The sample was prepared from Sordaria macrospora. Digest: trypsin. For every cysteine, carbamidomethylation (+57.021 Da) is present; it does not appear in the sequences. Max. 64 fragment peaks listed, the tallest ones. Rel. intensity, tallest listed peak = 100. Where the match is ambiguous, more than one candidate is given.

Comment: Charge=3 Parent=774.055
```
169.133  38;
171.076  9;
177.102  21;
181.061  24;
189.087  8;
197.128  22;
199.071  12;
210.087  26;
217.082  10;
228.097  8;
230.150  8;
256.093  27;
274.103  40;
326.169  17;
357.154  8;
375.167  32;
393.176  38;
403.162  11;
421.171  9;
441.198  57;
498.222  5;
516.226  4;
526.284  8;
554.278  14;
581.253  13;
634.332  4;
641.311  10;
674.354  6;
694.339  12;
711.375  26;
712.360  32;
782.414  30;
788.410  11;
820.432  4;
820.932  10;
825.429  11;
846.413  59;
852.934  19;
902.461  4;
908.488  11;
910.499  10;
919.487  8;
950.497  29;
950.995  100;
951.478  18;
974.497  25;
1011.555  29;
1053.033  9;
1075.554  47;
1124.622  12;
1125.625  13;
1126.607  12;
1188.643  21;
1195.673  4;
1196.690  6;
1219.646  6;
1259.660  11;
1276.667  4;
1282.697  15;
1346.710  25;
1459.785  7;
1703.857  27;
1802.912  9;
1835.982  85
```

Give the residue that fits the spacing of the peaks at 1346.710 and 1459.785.
Gap 113.075: leucine or isoleucine (L/I), residue mass 113.084.

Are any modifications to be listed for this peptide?
Modified: yes (oxidation on M18).

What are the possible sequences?
ESGFPVEDISAITKAPEM[Oxidation]LGGR (99%)

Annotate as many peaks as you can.
a_2 at 189.087, b_2-H2O at 199.071, b_2 at 217.082, b_3-H2O at 256.093, b_3 at 274.103, int PVE at 326.169, int M[Oxidation]LGG at 375.167, a_4 at 393.176, b_4-H2O at 403.162, b_4 at 421.171, int PVED at 441.198, int PVEDI at 554.278, int PVEDIS at 641.311, y_7-CH4SO at 711.375, y_8-CH4SO at 782.414, y_8 at 846.413, y_18^2+ at 950.497, y_9 at 974.497, y_10-CH4SO at 1011.555, y_10 at 1075.554, y_11 at 1188.643, y_12-CH4SO at 1195.673, y_12 at 1259.660, y_13 at 1346.710, y_14 at 1459.785, y_16 at 1703.857, y_17 at 1802.912, y_18-CH4SO at 1835.982

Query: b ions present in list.
b2, b3 and b4.

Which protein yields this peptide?
MGS-like domain-containing protein (SMACR_05730, A0A8S8ZBR0), residues 44 to 65.

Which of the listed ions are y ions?
y8, y9, y10, y11, y12, y13, y14, y16, y17 and y18.

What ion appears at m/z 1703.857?
m/z 1703.857 is y_16: the last 16 residues (EDISAITKAPEMLGGR), charge 1+.